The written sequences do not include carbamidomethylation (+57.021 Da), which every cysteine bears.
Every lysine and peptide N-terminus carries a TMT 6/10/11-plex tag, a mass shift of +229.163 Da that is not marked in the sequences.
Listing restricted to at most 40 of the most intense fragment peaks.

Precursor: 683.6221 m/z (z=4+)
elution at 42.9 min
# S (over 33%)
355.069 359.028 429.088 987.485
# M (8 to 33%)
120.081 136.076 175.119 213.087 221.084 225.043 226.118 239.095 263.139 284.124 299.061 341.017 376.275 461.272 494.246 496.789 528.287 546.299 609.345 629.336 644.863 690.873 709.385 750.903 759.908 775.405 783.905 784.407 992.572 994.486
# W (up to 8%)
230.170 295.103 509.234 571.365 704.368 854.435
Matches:
  VHDLLNAPQAETLIPDASASAAAAR, probability 90%
Elemental formula: C115[13C]4H196N33[15N]O39
Monoisotopic mass: 2730.4503 Da
Precursor mass error: +3.3 ppm
Matched intensity: 36%
Precursor neutral mass: 2730.459 Da
Peak labels: 175.119 [y1] | 546.299 [y6] | 704.368 [y8] | 775.405 [y9] | 987.485 [y11] | 494.246 [y11++] | 461.272 [b6++] | 992.572 [b7] | 496.789 [b7++] | 609.345 [b9++] | 644.863 [b10++] | 709.385 [b11++] | 759.908 [b12++] | 528.287 [y6-H2O] | 750.903 [b12-H2O++] | 284.124 [internal PDA] | 230.170 [cleaved tag]

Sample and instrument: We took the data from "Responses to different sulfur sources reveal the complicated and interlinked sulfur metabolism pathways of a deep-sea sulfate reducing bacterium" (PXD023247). The sample was obtained from Oceanidesulfovibrio marinus. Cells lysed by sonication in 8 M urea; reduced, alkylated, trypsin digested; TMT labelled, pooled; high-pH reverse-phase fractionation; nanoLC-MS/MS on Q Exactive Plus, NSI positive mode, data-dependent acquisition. Sample conditions: run type: fraction series; strain: CS1; material: cells. Protease for the digest: trypsin. Which instrument and fragmentation? Q Exactive Plus and HCD.